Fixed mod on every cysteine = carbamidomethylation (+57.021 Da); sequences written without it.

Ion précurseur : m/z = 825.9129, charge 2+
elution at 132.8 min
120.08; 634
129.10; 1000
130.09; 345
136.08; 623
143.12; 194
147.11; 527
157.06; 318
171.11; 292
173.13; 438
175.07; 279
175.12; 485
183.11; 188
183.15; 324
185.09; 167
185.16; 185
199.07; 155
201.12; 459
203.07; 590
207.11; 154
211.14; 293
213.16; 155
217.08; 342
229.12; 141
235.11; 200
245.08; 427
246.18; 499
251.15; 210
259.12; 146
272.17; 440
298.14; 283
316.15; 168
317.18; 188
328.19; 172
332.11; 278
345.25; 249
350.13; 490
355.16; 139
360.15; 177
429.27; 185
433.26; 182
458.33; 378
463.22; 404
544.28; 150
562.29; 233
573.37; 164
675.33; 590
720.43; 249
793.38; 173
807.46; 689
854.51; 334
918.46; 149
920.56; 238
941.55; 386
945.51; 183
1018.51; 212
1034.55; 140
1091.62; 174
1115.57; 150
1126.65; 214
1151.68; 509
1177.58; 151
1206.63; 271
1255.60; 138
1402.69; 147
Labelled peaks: {"Imm-F": 120.08, "y(1)-H2O": 129.10, "y(1)-NH3": 130.09, "y(1)": 147.11, "a(2)": 173.13, "b(2)-H2O": 183.11, "b(2)": 201.12, "y(2)": 246.18, "b(3)-H2O": 298.14, "b(3)": 316.15, "int(DLV)": 328.19, "int(SDE)": 332.11, "y(3)": 345.25, "int(SFD)": 350.13, "y(4)": 458.33, "int(LSFD)": 463.22, "y(5)": 573.37, "y(6)": 720.43, "y(7)": 807.46, "y(8)": 920.56, "y(10)": 1091.62, "y(11)": 1206.63}
Peptide call: LSDEDGNLSFDLVVK 99%
PTMs: none
Formula: C72H115N17O27
Theoretical neutral mass: 1649.8148 Da
Mass error: -2.2 ppm
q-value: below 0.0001
Taxon: Schistosoma mansoni
Measured neutral mass: 1649.811 Da

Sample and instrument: Taxon: Schistosoma mansoni. Conditions of this sample: material: male head; time: adult, 45 days after mouse infection; sex: male. Enzyme: trypsin.